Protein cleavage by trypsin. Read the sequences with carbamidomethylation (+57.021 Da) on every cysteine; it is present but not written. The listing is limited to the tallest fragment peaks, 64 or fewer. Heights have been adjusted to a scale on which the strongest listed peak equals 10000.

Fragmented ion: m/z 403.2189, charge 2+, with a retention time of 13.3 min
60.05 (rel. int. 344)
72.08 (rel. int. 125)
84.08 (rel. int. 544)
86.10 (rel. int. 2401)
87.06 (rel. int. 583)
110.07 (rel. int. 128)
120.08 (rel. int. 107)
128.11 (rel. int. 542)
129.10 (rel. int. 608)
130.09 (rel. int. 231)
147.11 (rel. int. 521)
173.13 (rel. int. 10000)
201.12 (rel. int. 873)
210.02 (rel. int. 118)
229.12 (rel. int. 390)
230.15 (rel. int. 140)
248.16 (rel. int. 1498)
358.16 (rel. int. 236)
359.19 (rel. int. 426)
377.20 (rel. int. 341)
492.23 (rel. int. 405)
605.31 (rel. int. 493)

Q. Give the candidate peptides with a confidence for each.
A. {"SILDETK": "99%"}

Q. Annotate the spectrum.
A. 60.05 a1, 84.08 imm. K-NH3, 86.10 imm. L/I, 129.10 y1-H2O, 130.09 y1-NH3, 147.11 y1, 173.13 a2, 201.12 b2, 229.12 LD internal, 230.15 y2-H2O, 248.16 y2, 358.16 LDE internal, 359.19 y3-H2O, 377.20 y3, 492.23 y4, 605.31 y5

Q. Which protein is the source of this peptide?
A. Protein-export membrane protein SecG (B0X56_06390, A0ABD6QVX6, Helicobacter pylori), residues 81 to 87 (not unique: other genes encoding it, 11).

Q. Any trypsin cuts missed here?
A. No missed sites.

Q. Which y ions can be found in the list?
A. y1, y2, y3, y4 and y5.